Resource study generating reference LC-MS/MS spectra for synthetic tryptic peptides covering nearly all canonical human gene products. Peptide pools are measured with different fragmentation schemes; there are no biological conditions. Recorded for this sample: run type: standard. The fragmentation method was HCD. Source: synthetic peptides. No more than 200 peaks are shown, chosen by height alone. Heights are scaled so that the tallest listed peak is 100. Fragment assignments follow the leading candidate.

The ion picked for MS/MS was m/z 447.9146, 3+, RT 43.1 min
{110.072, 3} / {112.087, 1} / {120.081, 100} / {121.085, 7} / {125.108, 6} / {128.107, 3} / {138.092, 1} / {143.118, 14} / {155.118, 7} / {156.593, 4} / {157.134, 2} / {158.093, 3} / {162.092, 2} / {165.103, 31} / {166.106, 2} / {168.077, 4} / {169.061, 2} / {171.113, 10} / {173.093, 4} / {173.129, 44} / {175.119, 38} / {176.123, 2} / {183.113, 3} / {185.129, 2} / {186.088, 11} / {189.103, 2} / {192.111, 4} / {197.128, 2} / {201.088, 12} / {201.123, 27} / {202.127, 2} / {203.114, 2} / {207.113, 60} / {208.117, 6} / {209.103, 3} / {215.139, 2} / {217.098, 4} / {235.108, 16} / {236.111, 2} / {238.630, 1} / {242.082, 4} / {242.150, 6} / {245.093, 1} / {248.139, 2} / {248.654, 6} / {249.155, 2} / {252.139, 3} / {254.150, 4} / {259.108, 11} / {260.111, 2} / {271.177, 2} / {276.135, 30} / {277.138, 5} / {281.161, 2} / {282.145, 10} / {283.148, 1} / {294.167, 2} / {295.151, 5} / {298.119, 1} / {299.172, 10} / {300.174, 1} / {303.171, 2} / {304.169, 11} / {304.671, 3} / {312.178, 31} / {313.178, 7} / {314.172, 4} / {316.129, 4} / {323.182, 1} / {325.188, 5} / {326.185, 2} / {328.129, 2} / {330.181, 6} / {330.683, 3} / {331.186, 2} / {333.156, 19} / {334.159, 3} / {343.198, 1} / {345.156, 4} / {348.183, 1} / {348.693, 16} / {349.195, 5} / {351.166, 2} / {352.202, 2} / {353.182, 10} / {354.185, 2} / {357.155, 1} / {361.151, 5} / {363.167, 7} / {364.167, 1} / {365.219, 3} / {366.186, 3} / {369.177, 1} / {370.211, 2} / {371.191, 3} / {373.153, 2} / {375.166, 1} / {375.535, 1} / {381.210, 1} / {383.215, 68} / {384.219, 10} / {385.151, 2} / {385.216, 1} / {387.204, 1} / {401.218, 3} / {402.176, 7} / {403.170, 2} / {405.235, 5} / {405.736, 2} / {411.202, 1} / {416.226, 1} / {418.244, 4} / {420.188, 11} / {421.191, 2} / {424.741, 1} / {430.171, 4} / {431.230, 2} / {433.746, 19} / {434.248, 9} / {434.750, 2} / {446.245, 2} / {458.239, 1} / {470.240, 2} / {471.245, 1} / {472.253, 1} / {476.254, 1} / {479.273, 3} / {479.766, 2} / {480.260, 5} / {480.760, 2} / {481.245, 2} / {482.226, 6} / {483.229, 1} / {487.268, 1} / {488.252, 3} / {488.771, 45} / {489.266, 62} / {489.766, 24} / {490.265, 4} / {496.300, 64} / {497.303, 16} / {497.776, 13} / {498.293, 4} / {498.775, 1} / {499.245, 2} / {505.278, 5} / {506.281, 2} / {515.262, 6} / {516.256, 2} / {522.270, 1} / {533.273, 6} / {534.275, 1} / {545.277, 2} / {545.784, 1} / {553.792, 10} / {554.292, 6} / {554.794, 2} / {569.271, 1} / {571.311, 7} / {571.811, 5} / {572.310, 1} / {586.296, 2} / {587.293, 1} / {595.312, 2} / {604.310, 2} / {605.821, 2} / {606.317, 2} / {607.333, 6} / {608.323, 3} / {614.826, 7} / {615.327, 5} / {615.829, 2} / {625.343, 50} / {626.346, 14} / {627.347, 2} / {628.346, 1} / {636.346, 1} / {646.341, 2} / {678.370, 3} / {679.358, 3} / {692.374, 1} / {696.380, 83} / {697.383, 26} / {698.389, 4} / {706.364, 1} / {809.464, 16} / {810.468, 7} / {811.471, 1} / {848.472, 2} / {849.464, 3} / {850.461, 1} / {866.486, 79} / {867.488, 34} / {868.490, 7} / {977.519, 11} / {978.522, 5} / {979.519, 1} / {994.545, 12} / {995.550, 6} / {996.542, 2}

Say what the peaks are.
y1 175.119, y2 312.178, y2 2+ 156.593, y3 383.215, y3 2+ 192.111, y4 496.300, y4 2+ 248.654, y5 625.343, y5 2+ 313.178, y6 696.380, y6 2+ 348.693, y7 809.464, y7 2+ 405.235, y8 866.486, y8 2+ 433.746, y9 994.545, y9 2+ 497.776, y10 2+ 571.311, y10 3+ 381.210, y11 2+ 614.826, b2 201.123, b4 476.254, b5 533.273, y1-NH3 158.093, y2-H2O 294.167, y2-NH3 295.151, y3-NH3 366.186, y4-NH3 479.273, y5-H2O 607.333, y5-H2O 2+ 304.169, y6-H2O 678.370, y6-NH3 679.358, y8-H2O 848.472, y8-NH3 849.464, y8-H2O 2+ 424.741, y9-NH3 977.519, y9-H2O 2+ 488.771, y9-NH3 2+ 489.266, y11-H2O 2+ 605.821, y11-NH3 2+ 606.317, b2-H2O 183.113, b3-H2O 330.181, b4-H2O 458.239, b5-H2O 515.262, a2 173.129, a5 505.278, int. GL-CO 143.118, int. LA-CO 157.134, int. GL 171.113, int. AE-CO 173.093, int. LA 185.129, int. QG 186.088, int. AE 201.088, int. SF-CO 207.113, int. AH 209.103, int. SF-H2O 217.098, int. SF 235.108, int. GLA 242.150, int. FQ-CO 248.139, int. FQ 276.135, int. QGL 299.172, int. LAE 314.172, int. FQG 333.156, int. SFQ-H2O 345.156, int. SFQ 363.167, int. QGLA 370.211, int. GLAE 371.191, int. SFQG 420.188, H immonium 110.072, R-NH3 immonium 112.087, F immonium 120.081, F immonium isotope 121.085, y1 isotope 176.123, b2 isotope 202.127, int. SF-CO isotope 208.117, int. SF isotope 236.111, y4 2+ isotope 249.155, int. FQ isotope 277.138, int. QGL isotope 300.174, y5-H2O 2+ isotope 304.671, b3-H2O isotope 331.186, int. FQG isotope 334.159, y6 2+ isotope 349.195, int. SFQ isotope 364.167, y3 isotope 384.219, y7 2+ isotope 405.736, int. SFQG isotope 421.191, y8 2+ isotope 434.248, y8 2+ 2nd isotope 434.750, y9-NH3 2+ isotope 489.766, y9-NH3 2+ 2nd isotope 490.265, y4 isotope 497.303, a5 isotope 506.281, b5 isotope 534.275, y10 2+ isotope 571.811, y10 2+ 2nd isotope 572.310, y11 2+ isotope 615.327, y11 2+ 2nd isotope 615.829, y5 isotope 626.346, y5 2nd isotope 627.347, y5 3rd isotope 628.346, y6 isotope 697.383, y6 2nd isotope 698.389, y7 isotope 810.468, y7 2nd isotope 811.471, y8-NH3 isotope 850.461, y8 isotope 867.488, y8 2nd isotope 868.490, y9-NH3 isotope 978.522, y9-NH3 2nd isotope 979.519, y9 isotope 995.550

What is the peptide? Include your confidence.
LSFQGLAELAHR [99%]